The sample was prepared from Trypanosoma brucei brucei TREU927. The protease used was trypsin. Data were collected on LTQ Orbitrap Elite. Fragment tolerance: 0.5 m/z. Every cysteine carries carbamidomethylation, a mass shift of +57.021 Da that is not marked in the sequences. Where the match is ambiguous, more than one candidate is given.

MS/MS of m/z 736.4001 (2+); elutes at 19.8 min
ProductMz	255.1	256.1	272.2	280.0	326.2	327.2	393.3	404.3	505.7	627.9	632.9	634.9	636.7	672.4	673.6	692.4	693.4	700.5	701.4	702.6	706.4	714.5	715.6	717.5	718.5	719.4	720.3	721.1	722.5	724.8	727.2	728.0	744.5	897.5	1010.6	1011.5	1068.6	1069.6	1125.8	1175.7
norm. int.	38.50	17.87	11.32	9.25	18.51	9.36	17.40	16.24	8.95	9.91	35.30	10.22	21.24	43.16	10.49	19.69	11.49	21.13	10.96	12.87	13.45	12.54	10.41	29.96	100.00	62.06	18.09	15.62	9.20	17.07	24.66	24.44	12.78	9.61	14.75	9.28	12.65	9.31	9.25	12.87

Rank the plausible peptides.
AKFDHEGLAVSLGK (0.99)

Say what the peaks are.
393.3: b7++; 404.3: y4; 505.7: y10++; 634.9: b12++; 744.5: y8; 1010.6: y10; 1011.5: y10 isotope; 1068.6: b10; 1069.6: b10 isotope

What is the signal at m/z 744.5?
It is y8 at m/z 744.5: the last 8 residues (GLAVSLGK), charge 1+.